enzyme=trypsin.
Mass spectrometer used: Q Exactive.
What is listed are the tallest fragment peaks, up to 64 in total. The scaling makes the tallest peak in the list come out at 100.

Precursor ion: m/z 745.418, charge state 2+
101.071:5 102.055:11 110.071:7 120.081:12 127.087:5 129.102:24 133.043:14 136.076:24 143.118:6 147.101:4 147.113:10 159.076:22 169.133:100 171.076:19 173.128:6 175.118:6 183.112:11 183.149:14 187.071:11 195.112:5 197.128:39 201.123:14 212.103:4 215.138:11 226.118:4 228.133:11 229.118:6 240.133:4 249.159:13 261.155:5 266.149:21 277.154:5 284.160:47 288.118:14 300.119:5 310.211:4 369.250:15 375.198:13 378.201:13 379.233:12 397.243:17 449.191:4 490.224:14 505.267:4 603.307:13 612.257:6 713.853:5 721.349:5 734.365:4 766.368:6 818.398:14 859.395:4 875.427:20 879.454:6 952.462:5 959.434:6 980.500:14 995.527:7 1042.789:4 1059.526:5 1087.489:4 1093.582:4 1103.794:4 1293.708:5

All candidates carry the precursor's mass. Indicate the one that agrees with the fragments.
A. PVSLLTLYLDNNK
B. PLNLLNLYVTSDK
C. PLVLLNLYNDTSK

Final answer: A, PVSLLTLYLDNNK. b and y ions that find a matching peak: 13 for A, 1 for B and 2 for C.

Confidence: 99%
Assigned peaks: y1-18 129.10 | Y immonium 136.08 | y1 147.11 | a2 169.13 | SL-28 internal 173.13 | SL-18 internal 183.11 | b2 197.13 | SL internal 201.12 | LT internal 215.14 | LD internal 229.12 | LY-28 internal 249.16 | y2 261.16 | b3-18 266.15 | LY internal 277.15 | b3 284.16 | a4 369.25 | y3 375.20 | TLY internal 378.20 | b4-18 379.23 | b4 397.24 | y4 490.22 | LYLD internal 505.27 | y5 603.31 | y6 766.37 | y7 879.45 | y8 980.50 | y9 1093.58 | y11 1293.71